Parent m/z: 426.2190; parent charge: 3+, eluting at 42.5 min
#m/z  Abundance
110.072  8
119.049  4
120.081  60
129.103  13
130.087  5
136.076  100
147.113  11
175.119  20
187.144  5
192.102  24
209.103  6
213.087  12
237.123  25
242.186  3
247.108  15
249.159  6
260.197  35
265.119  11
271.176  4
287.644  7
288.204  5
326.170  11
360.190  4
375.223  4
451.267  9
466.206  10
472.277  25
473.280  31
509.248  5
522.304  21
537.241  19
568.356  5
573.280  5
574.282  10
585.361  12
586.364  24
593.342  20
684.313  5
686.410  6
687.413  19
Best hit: HAAADAFAAYLR
Match probability: 99%
Other candidates: nothing close
Calculated mass: 1275.6360 Da; Precursor mass error: -0.7 ppm; Matched intensity: 47%; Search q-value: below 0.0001; Protein's organism: Frankia alni
Peaks accounted for: H immonium 110.072 | F immonium 120.081 | Y immonium 136.076 | y1 175.119 | b2 209.103 | y2-NH3 271.176 | y2 288.204 | y3 451.267 | b5 466.206 | a6 509.248 | y4 522.304 | b6 537.241 | y5 593.342 | b7 684.313

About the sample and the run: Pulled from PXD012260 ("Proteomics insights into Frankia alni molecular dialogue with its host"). The sample was obtained from Frankia alni ACN14a. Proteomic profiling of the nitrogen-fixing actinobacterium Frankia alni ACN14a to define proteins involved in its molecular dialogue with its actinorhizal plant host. Protease: trypsin. Mass spectrometer: Q Exactive.